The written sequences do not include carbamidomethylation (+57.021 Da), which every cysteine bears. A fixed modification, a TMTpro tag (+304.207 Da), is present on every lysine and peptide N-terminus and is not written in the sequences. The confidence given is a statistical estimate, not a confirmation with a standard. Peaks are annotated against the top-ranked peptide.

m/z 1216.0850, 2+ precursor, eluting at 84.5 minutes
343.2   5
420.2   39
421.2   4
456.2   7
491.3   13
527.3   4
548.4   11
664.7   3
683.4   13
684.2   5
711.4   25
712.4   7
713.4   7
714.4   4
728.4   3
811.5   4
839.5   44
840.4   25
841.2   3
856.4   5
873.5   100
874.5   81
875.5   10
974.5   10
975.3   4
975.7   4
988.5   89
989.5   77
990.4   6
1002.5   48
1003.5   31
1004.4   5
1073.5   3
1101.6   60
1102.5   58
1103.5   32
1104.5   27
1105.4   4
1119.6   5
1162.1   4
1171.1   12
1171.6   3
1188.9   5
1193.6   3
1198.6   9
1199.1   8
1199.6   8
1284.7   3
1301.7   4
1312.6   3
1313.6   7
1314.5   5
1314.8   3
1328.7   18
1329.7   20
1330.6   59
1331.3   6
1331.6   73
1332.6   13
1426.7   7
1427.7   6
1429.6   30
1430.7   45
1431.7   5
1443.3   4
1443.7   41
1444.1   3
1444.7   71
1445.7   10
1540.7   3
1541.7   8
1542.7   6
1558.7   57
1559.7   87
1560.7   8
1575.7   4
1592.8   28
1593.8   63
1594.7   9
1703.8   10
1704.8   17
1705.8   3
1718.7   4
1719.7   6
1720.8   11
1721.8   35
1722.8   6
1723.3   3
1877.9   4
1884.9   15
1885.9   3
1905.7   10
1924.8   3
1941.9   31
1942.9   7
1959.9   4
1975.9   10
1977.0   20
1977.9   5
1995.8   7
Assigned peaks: y3 = 343.2, y4 = 456.2, y5 = 527.3, y6 = 713.4, y7 = 873.5, y8 = 988.5, y9 = 1103.5, y11 = 1330.6, y12 = 1429.6, y13 = 1592.8, y14 = 1720.8, b1 = 420.2, b2 = 491.3, b3 = 548.4, b4 = 711.4, b5 = 839.5, b6 = 1002.5, b7 = 1101.6, b9 = 1328.7, b10 = 1443.7, b11 = 1558.7, b12 = 1718.7, b14 = 1975.9, y7-NH3 = 856.4, y11-H2O = 1312.6, y11-NH3 = 1313.6, y13-NH3 = 1575.7, y14-NH3 = 1703.8, b8-NH3 = 1198.6, b10-NH3 = 1426.7, b11-H2O = 1540.7, b11-NH3 = 1541.7, a4 = 683.4, a5 = 811.5, a6 = 974.5, a7 = 1073.5, b1 M+1 = 421.2, b4 M+1 = 712.4, y6 M+1 = 714.4, b5 M+1 = 840.4, b6 M+1 = 1003.5, y9 M+1 = 1104.5, y11-NH3 M+1 = 1314.5, b10-NH3 M+1 = 1427.7, b11-NH3 M+1 = 1542.7
Candidate: DAGYQYVNLDDCWALPAR
Conf.: 99%
Lower-ranked matches: none found
Modified residues: only the fixed ones | Formula: C102[13C]7H160N26[15N]2O33S | Calculated mass: 2430.1599 Da | Backbone bonds with an ion: 14 of 17 | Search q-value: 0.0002 | Protein match: Alpha-galactosidase (KY5_0888, A0A291Q335) | Position in protein: 104-121 | Species: Streptomyces formicae | Observed mass: 2430.155 Da

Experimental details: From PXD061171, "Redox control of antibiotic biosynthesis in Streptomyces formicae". Source organism: Streptomyces formicae. The peptides come from proteins digested with trypsin. Mass spectrometer Orbitrap Eclipse, fragmentation CID. Low-resolution MS/MS; allow 0.5 m/z on fragment masses.